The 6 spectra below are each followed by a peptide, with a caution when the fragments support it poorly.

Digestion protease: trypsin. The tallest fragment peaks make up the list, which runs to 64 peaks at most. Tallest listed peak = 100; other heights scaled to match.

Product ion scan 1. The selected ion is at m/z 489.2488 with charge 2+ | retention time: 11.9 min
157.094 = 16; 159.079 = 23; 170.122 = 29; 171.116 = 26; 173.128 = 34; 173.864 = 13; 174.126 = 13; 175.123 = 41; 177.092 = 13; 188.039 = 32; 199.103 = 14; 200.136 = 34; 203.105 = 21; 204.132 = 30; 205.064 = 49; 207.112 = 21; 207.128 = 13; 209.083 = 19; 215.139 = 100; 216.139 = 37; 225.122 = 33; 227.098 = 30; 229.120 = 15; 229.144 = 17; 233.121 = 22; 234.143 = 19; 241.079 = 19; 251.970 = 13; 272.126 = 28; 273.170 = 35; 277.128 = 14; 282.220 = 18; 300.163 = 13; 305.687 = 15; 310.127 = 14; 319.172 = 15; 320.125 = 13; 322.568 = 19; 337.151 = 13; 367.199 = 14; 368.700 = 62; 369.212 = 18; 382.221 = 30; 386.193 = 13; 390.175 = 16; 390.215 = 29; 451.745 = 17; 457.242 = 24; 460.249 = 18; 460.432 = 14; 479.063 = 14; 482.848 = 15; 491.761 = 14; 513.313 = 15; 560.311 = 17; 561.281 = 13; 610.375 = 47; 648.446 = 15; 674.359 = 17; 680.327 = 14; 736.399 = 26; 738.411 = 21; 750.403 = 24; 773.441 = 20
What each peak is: 204.132 y2 | 390.215 y3 | 560.311 y5 | 674.359 y6 | 773.441 y7 | 205.064 b2 | 457.242 precursor-CH4SO++
Suggested sequence: GM(+15.99)VNGLWGK - high
Residues whose order the peaks leave open: G1-M2, G5-L6, G8-K9

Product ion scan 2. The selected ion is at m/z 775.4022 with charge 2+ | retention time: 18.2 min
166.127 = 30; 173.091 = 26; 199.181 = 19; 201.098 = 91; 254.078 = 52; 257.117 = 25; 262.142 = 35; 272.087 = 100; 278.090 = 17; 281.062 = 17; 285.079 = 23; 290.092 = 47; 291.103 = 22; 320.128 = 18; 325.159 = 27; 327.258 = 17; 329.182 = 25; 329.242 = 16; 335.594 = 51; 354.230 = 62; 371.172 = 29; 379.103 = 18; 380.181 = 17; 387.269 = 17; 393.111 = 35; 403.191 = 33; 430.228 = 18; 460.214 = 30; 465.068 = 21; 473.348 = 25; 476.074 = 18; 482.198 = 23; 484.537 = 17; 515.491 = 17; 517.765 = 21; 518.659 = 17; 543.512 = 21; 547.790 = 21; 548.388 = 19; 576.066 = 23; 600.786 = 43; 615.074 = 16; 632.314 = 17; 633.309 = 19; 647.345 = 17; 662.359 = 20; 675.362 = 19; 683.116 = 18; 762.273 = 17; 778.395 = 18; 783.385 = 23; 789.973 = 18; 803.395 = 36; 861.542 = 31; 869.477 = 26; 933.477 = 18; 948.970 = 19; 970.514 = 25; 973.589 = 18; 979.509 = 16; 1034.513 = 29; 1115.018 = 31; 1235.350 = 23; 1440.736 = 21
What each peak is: 387.269 y3 | 933.477 y8 | 517.765 y9++ | 290.092 b3 | 403.191 b4 | 1034.513 b10 | 430.228 y7-NH3++ | 869.477 y8-CH4SO | 970.514 y9-CH4SO | 272.087 b3-H2O
Suggested sequence: DSSLLTGNVM(+15.99)ELVR - high
Residues whose order the peaks leave open: D1-S3, G7-M10, L12-R14

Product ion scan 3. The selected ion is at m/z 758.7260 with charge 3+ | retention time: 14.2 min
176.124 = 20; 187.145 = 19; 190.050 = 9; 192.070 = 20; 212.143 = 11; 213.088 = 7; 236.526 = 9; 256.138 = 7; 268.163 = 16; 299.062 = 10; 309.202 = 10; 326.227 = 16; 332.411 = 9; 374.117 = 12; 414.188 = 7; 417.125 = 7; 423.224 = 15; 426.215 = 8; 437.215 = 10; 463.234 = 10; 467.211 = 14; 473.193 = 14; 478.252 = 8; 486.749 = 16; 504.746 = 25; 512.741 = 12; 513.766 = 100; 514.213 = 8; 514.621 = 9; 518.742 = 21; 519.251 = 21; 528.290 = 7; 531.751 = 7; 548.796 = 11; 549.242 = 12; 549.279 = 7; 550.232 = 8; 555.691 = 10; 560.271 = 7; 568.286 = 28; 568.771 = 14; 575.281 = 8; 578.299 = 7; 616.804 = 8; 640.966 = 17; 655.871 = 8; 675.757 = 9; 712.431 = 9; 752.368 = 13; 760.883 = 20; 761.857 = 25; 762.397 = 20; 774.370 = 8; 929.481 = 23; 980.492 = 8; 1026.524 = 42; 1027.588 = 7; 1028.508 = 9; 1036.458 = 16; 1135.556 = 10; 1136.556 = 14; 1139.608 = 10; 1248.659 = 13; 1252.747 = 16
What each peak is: 929.481 y8 | 1026.524 y9 | 513.766 y9++ | 1139.608 y10 | 549.242 b5 | 774.370 b7 | 437.215 b8++ | 1036.458 b9 | 518.742 b9++ | 1135.556 b10 | 568.286 b10++ | 1248.659 b11 | 504.746 y9-H2O++ | 519.251 b9++ isotope
Suggested sequence: GQPHEPQVYVLPPAQEELSR - high
Residues whose order the peaks leave open: G1-E5, P6-Q7, P13-R20

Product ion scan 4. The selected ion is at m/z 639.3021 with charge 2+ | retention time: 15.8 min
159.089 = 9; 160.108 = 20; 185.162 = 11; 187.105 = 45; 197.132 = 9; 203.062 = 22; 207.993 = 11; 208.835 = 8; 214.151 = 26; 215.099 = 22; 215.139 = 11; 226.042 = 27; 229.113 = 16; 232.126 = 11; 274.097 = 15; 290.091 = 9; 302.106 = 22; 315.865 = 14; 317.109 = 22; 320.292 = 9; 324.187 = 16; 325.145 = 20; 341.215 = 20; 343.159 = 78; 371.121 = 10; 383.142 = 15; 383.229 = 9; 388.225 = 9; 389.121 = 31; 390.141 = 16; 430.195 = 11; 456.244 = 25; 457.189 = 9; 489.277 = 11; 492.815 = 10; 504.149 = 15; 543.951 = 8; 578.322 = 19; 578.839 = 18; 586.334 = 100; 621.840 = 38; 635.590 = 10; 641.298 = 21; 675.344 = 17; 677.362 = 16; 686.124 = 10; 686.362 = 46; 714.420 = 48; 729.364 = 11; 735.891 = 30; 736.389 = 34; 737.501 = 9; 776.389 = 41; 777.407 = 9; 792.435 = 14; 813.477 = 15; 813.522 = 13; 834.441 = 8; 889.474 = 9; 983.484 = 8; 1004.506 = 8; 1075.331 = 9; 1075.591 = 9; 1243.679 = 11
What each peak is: 489.277 y4 | 675.344 y5 | 776.389 y6 | 889.474 y7 | 1004.506 y8 | 203.062 b2 | 274.097 b3 | 389.121 b4 | 371.121 b4-H2O | 159.089 immonium W
Suggested sequence: SDADITWNSLR - high
Residues whose order the peaks leave open: S1-D2, N8-R11

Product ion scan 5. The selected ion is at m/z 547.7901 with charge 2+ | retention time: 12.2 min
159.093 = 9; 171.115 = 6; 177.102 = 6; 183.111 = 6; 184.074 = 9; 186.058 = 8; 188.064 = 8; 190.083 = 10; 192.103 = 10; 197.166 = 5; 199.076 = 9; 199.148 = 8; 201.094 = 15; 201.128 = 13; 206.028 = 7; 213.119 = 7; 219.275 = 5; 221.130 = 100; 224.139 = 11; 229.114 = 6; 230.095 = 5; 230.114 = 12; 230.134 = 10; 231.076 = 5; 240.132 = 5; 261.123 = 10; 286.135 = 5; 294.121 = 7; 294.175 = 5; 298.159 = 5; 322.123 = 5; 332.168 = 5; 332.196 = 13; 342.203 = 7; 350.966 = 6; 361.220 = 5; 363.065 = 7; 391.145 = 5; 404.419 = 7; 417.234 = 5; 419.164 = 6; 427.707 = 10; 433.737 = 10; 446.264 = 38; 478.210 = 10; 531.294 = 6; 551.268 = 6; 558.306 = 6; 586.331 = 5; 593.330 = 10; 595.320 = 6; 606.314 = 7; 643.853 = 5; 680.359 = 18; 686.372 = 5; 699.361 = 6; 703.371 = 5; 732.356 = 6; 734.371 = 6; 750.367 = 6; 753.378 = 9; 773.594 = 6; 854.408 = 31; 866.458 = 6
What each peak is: 478.210 y4 | 606.314 y5 | 753.378 y6 | 866.458 y7 | 433.737 y7++ | 229.114 b2 | 342.203 b3 | 201.128 a2
Suggested sequence: DLLFKDDTK - high
Residues whose order the peaks leave open: D1-L2, D6-K9

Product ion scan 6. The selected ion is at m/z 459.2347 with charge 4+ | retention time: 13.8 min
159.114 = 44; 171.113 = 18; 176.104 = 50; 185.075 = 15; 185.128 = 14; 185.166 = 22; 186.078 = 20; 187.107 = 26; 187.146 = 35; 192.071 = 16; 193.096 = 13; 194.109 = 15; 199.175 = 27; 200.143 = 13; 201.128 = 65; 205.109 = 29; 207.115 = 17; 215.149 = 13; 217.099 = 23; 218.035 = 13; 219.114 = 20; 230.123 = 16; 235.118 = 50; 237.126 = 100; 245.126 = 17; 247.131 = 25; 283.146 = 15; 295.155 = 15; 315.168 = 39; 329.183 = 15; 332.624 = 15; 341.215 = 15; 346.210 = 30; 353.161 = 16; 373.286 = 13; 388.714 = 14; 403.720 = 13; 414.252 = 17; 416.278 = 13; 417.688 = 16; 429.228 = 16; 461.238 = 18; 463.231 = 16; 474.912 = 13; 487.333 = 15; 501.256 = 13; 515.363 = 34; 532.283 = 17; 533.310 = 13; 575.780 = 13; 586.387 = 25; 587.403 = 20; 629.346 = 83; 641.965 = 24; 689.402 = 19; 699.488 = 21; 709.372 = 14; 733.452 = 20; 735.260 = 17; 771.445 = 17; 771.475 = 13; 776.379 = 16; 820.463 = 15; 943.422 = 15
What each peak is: none
Suggested sequence: no reliable match